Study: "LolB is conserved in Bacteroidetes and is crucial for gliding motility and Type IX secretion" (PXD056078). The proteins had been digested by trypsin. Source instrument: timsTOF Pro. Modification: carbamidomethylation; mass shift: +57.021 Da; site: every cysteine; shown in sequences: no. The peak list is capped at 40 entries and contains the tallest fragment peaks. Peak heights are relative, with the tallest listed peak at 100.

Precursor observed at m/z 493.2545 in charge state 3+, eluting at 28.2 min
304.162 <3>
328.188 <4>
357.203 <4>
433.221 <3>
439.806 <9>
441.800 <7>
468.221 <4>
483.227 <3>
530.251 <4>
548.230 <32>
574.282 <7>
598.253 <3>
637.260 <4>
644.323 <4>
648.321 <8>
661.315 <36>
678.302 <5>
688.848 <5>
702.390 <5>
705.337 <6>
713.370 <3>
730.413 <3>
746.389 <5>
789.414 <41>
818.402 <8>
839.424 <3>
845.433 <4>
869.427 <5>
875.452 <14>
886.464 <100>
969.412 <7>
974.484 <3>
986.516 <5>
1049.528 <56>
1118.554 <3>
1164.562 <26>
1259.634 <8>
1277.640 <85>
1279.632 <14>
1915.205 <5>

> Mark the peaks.
y2: 304.162
y4: 548.230
y5: 661.315
y6: 789.414
y7: 886.464
y8: 1049.528
y9: 1164.562
y10: 1277.640
y10-H2O: 1259.634
b5-H2O: 574.282
int(VID): 328.188

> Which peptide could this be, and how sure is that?
TVIDYPKIDEER (prob. 0.99)

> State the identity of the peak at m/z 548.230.
Ion y4 is the peak at m/z 548.230: the last 4 residues (DEER), charge 1+.

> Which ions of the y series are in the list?
y2, y4, y5, y6, y7, y8, y9 and y10.

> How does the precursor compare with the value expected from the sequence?
-2.9 ppm, based on a calculated m/z of 493.2560.